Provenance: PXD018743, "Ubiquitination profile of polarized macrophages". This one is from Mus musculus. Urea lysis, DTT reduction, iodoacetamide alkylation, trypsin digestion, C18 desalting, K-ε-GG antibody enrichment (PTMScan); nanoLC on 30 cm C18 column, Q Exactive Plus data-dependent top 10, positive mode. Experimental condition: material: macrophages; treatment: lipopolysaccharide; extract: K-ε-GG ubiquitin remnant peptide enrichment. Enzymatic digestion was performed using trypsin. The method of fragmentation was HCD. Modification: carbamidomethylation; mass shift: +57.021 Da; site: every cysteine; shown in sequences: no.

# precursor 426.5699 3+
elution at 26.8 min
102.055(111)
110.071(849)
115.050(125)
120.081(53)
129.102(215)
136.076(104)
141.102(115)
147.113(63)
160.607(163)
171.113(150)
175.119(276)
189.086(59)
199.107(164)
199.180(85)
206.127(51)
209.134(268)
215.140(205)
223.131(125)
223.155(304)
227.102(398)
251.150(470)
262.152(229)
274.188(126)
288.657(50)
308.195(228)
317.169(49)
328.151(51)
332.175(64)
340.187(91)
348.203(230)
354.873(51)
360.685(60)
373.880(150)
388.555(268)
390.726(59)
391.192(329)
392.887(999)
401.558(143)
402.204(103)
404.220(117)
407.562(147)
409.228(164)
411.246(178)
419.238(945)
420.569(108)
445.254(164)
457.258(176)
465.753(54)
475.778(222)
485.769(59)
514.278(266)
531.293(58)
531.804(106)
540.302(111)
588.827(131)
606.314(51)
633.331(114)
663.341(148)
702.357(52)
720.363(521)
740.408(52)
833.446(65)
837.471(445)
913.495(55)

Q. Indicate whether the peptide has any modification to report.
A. Yes. To report: a diglycine remnant of ubiquitin on K7.

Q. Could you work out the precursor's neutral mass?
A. 1276.688 Da, where the mass equals 3 times (m/z − 1.00728).

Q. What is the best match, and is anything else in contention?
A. TPEIPSK[GG]HVR [99%]

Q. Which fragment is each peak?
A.
102.055 → Imm-E
110.071 → Imm-H
171.113 → a2
175.119 → y1
199.107 → b2
206.127 → y3++
274.188 → y2
328.151 → b3
340.187 → PEI internal
392.887 → y9+++
411.246 → y3
419.238 → y6++
420.569 → precursor-H2O+++
475.778 → y7++
531.293 → y8-H2O++
540.302 → y8++
588.827 → y9++
740.408 → y5
837.471 → y6